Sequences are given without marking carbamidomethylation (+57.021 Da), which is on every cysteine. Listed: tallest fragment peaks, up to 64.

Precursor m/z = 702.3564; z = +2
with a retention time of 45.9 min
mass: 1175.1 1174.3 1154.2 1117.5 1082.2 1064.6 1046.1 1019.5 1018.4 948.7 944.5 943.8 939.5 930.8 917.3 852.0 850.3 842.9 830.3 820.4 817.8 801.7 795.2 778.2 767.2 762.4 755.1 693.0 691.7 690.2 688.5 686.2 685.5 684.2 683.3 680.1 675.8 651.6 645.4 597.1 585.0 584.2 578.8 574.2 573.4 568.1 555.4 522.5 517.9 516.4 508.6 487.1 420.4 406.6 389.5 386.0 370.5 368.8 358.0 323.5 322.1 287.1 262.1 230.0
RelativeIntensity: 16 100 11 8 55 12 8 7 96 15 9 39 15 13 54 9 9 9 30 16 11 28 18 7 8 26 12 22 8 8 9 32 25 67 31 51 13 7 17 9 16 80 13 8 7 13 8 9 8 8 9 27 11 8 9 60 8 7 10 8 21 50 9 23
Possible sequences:
1. TQGVTSFVFDFR 99%
Elemental formula: C65H94N16O19; Theoretical neutral mass: 1402.6881 Da; Error: +7.2 ppm; Share of listed intensity explained: 50%; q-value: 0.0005; Source protein: Carboxyl-terminal processing protease (C8U37_10811, A0A2T5IKU0); Location: 250-261; Species: Trichococcus patagoniensis; Observed mass: 1402.698 Da
Annotation: 230.0 is b_2; 287.1 is b_3; 322.1 is y_2; 358.0 is a_4; 386.0 is b_4; 487.1 is b_5; 574.2 is b_6; 584.2 is y_4; 651.6 is y_11^2; 683.3 is y_5; 820.4 is b_8; 830.3 is y_6; 917.3 is y_7; 1018.4 is y_8; 1019.5 is y_8 isotope; 1082.2 is b_10; 1117.5 is y_9; 1174.3 is y_10

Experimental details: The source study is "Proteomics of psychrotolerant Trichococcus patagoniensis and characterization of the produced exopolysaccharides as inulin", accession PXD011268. Organism(s): Trichococcus patagoniensis. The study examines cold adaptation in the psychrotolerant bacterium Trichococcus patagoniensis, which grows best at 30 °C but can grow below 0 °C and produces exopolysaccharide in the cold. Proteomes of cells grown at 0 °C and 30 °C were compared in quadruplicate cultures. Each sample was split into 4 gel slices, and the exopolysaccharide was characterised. Digestion: trypsin. Precursors were fragmented using CID; instrument: LTQ Orbitrap. MS2 resolution: low (0.5 m/z tolerance).